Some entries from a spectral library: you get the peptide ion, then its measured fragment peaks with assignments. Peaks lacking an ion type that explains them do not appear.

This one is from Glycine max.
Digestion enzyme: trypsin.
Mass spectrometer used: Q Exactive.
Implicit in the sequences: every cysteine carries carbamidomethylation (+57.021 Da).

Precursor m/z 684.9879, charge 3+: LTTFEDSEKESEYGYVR
1002.46;100 (y8)
873.41;89 (y7)
221.13;84 (internal TF-CO)
657.34;62 (y5)
1130.55;46 (y9)
187.14;43 (a2)
175.12;37 (y1)
494.27;34 (y4)
249.12;33 (internal TF)
197.13;29 (b2-H2O)
215.14;23 (b2)
1346.63;22 (y11)
786.38;19 (y6)
1461.64;18 (y12)
565.78;18 (y9++)
277.12;16 (internal FE)
984.44;15 (y8-H2O)
217.08;10 (internal SE)
298.18;10 (b3-H2O)
392.15;9 (internal FED)
437.25;8 (y3)
1590.71;8 (y13)
869.39;8 (y14++)
985.43;7 (y8-NH3)
786.84;7 (y13-H2O++)
274.19;7 (y2)
P(correct): 99%

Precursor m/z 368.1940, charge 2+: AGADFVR
120.08;100 (imm F)
175.12;83 (y1)
72.08;79 (imm V)
101.07;34 (a2)
129.07;31 (b2)
158.09;20 (y1-NH3)
112.09;19 (imm R-NH3)
421.26;13 (y3)
536.28;10 (y4)
257.16;9 (y2-NH3)
274.19;9 (y2)
88.04;8 (imm D)
P(correct): 99%

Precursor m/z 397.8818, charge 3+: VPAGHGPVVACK
110.07;100 (imm H)
84.08;83 (imm K-NH3)
129.10;70 (y1-H2O)
307.14;34 (y2)
147.11;29 (y1)
133.04;28 (imm C(cam))
378.18;22 (y3)
130.09;20 (y1-NH3)
169.13;20 (a2)
420.20;19 (internal PAGHG)
477.25;15 (y4)
730.39;12 (y7)
197.13;9 (b2)
576.32;9 (y5)
363.18;6 (internal PAGH)
308.66;5 (b7++)
P(correct): 99%

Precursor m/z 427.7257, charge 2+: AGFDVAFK
120.08;100 (imm F)
72.08;25 (imm V)
147.11;23 (y1)
294.18;21 (y2)
101.07;19 (a2)
129.07;19 (b2)
129.10;19 (y1-H2O)
84.08;15 (imm K-NH3)
177.10;14 (internal GF-CO)
365.22;12 (y3)
130.09;12 (y1-NH3)
286.14;10 (internal DVA)
320.12;10 (internal GFD)
215.10;10 (internal DV)
579.32;7 (y5)
263.10;7 (internal FD)
464.29;7 (y4)
187.11;6 (internal DV-CO)
191.12;6 (internal AF-CO)
205.10;5 (internal GF)
362.17;5 (internal FDV)
235.11;3 (internal FD-CO)
276.17;3 (y2-H2O)
783.41;2 (y7)
171.11;2 (internal VA)
391.16;2 (b4)
433.21;2 (internal FDVA)
219.11;2 (internal AF)
143.12;2 (internal VA-CO)
P(correct): 99%